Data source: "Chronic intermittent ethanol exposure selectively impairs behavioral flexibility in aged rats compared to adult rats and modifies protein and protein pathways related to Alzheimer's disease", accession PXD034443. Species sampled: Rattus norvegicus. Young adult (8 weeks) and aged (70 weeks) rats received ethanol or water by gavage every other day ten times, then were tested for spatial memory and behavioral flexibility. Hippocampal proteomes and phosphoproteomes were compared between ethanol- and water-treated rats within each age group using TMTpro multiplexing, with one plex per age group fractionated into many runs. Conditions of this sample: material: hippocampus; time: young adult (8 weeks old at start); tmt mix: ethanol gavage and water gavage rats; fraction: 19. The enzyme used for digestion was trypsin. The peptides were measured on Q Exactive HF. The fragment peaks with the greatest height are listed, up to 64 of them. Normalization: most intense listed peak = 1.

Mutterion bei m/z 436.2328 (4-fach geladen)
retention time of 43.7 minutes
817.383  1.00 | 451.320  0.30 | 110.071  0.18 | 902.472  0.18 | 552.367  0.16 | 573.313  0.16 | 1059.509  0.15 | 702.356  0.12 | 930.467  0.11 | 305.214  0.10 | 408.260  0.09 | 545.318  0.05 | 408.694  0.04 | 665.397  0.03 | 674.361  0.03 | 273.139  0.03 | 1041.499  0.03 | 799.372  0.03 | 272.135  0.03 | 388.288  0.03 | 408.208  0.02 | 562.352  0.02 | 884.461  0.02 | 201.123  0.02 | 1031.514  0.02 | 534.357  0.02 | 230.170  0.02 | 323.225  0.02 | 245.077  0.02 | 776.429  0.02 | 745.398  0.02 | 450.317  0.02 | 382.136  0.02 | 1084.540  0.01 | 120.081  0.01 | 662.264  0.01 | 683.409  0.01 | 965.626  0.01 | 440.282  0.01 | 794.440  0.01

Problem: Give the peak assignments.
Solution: b4 (817.38), y1 (451.32), imm(H) (110.07), a5 (902.47), y2 (552.37), b2 (573.31), b6 (1059.51), b3 (702.36), b5 (930.47), cleaved tag (305.21), a1 (408.26), a2 (545.32), y3-H2O (665.40), a3 (674.36), b6-H2O (1041.50), b4-H2O (799.37), a6 (1031.51), y2-H2O (534.36), internal ED (245.08), internal HED (382.14), y3 (683.41), y4-H2O (794.44)

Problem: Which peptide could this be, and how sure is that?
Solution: (+304.21)-MHEDIEMTK(+304.21)
How sure: 99%